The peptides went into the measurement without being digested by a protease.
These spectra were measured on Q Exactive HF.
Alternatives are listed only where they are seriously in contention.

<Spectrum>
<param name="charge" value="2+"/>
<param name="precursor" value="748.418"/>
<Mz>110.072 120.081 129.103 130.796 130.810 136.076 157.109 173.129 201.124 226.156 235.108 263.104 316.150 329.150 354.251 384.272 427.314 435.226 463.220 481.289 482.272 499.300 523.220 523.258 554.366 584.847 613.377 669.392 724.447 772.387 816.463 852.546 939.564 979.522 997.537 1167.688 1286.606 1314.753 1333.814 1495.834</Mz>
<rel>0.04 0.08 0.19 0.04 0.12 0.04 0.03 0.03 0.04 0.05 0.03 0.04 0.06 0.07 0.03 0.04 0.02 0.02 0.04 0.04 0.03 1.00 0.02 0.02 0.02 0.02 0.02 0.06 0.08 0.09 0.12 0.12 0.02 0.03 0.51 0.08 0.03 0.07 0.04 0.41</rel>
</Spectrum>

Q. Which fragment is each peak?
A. 329.150: y2, 772.387: y6, 997.537: y8, 384.272: b3, 499.300: b4, 724.447: b6, 852.546: b7, 1167.688: b10, 1314.753: b11, 979.522: y8-H2O, 481.289: b4-H2O, 482.272: b4-NH3, 1495.834: prec, 173.129: internal SL-CO, 201.124: internal SL, 226.156: internal PK, 235.108: internal DF-CO, 263.104: internal DF, 316.150: internal SLD, 354.251: internal PKK, 463.220: internal SLDF, 554.366: internal PKKSL, 669.392: internal PKKSLD, 120.081: imm(F), 136.076: imm(Y)

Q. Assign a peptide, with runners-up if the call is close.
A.
#1 RVKDPKKSLDFY - 99%

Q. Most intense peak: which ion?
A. m/z 499.300 is identified as b4, representing the first 4 residues (RVKD), charge 1+.

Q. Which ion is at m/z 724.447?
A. Ion b6 is the peak at m/z 724.447: the first 6 residues (RVKDPK), charge 1+.

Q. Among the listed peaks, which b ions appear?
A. b3, b4, b6, b7, b10 and b11.